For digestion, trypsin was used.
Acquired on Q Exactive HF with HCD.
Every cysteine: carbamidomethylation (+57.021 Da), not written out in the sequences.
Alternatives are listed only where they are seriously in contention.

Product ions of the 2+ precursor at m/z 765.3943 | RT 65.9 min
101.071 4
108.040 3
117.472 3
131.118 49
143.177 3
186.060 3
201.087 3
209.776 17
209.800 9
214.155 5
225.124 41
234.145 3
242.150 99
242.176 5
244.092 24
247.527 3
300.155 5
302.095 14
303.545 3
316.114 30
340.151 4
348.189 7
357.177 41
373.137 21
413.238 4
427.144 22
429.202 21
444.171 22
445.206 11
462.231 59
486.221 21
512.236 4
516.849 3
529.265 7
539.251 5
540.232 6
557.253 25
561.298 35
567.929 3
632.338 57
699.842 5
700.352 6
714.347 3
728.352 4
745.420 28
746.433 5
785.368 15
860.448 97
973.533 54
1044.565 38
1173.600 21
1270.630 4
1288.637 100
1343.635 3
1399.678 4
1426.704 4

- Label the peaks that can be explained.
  {"y2 +SK": 234.145, "y3 +N": 348.189, "y4 +N": 462.231, "y5 +V": 561.298, "y6 +A": 632.338, "y7 +I": 745.420, "y8 +D": 860.448, "y9 +I": 973.533, "y10 +A": 1044.565, "y11 +E": 1173.600, "y12 +D": 1288.637, "b2 +IQ": 242.150, "b3 +D": 357.177, "b4 +E": 486.221, "b5 +A": 557.253, "b7 +ID": 785.368, "y4-17": 445.206, "y12-18": 1270.630, "y13-17": 1399.678, "y13-18^2": 699.842, "b2-17": 225.124, "b3-17": 340.151, "b5-18": 539.251, "b5-17": 540.232, "a2": 214.155, "a5": 529.265, "internal-EA": 201.087, "internal-QD": 244.092, "internal-AID": 300.155, "internal-DEA": 316.114, "internal-QDE": 373.137, "internal-AIDI": 413.238, "internal-DEAI": 429.202, "internal-QDEA": 444.171, "immonium Q": 101.071}

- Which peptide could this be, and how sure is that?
  - IQDEAIDIAVNNSK | 99%

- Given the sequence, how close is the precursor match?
  The mass error is +0.5 ppm, as the calculated m/z is 765.3939.

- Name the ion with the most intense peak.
  The ion at m/z 1288.637 is y12, corresponding to the last 12 residues (DEAIDIAVNNSK), charge 1+.

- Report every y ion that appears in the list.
  y2, y3, y4, y5, y6, y7, y8, y9, y10, y11 and y12.

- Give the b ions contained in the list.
  b2, b3, b4, b5 and b7.